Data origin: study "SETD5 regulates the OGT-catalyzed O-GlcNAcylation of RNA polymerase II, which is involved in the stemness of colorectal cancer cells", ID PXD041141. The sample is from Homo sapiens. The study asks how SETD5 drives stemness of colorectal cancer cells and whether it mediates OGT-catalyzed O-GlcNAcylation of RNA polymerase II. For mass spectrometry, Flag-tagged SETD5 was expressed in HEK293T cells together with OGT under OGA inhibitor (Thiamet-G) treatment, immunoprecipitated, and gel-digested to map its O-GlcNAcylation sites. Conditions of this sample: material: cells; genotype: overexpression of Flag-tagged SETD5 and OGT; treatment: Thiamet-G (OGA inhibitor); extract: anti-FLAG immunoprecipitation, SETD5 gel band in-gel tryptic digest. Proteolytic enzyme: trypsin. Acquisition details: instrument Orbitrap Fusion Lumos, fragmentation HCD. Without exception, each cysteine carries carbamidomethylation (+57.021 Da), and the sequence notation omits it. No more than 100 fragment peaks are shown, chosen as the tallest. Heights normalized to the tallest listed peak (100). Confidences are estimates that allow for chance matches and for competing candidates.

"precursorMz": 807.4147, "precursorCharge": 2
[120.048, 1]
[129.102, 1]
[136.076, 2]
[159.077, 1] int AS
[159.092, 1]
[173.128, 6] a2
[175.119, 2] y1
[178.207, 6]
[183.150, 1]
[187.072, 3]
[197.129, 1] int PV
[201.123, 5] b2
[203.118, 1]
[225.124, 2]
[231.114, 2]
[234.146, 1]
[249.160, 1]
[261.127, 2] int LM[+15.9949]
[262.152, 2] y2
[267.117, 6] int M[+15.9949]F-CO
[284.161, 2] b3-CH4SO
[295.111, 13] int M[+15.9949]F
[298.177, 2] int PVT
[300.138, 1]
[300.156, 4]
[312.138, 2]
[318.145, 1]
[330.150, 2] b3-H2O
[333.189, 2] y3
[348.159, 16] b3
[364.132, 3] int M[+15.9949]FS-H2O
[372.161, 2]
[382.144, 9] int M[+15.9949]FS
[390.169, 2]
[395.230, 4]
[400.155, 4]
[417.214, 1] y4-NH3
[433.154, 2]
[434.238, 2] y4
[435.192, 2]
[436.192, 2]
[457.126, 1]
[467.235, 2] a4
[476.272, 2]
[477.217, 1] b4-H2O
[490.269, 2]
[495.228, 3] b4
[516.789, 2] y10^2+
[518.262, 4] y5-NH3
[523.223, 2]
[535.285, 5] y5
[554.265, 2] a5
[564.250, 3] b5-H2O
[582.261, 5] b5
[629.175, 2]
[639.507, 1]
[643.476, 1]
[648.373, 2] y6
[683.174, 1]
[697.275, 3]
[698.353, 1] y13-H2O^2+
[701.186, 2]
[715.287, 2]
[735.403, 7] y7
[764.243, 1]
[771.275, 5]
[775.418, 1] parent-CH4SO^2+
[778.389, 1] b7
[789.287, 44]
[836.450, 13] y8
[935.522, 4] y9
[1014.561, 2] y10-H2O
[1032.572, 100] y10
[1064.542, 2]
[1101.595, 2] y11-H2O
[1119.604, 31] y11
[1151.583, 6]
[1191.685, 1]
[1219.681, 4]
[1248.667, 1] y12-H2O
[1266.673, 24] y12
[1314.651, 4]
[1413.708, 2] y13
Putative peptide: SLM[+15.9949]FSPVTSLTTASR, very high
PTMs: oxidation on M3
Formula: C69H116N18O24S
Precursor mass error: +1.1 ppm
Intensity explained: 69%
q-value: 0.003
Protein: Histone-lysine N-methyltransferase SETD5 (SETD5, Q9C0A6)
Location: 886-900
Protein's organism: Homo sapiens